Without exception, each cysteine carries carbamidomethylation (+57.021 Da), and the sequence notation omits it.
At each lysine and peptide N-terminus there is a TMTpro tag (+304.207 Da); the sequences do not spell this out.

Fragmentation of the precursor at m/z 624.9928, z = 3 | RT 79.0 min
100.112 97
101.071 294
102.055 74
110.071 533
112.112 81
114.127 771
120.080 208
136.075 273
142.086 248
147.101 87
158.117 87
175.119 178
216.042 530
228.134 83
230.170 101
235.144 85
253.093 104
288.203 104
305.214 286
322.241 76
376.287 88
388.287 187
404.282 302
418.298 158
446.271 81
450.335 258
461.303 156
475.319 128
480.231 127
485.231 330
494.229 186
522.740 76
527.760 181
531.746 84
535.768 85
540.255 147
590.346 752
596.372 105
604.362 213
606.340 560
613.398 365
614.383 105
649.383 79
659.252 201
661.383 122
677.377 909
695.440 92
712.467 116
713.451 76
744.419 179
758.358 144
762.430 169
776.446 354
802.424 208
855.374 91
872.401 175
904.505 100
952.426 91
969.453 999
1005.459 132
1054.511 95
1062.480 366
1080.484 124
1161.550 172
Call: VSDAVQPNNY(+79.97)LIR (99%)
Mods: phosphorylation on Y10; Theoretical neutral mass: 1871.9467 Da; Precursor error: +5.3 ppm; Intensity explained: 43%; Backbone bonds with an ion: 9 of 12; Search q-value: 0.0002; Observed mass: 1871.957 Da
Fragment ions: 101.071 is imm(Q) | 136.075 is imm(Y) | 175.119 is y1 | 216.042 is imm(Y(ph)) | 288.203 is y2 | 305.214 is whole tag | 376.287 is a1 | 404.282 is b1 | 485.231 is y7++ | 606.340 is b3 | 649.383 is a4 | 677.377 is b4 | 758.358 is y5 | 776.446 is b5 | 855.374 is y6-NH3 | 872.401 is y6 | 904.505 is b6 | 952.426 is y7-NH3 | 969.453 is y7 | 1080.484 is y8-NH3

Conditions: Sampled organism(s): Homo sapiens. Sample conditions: strain: Panc 04.03; material: pancreatic cancer cells. Peptides were produced with trypsin as the protease. The peptide ions were fragmented by HCD; the mass spectrometer was Orbitrap Exploris 480.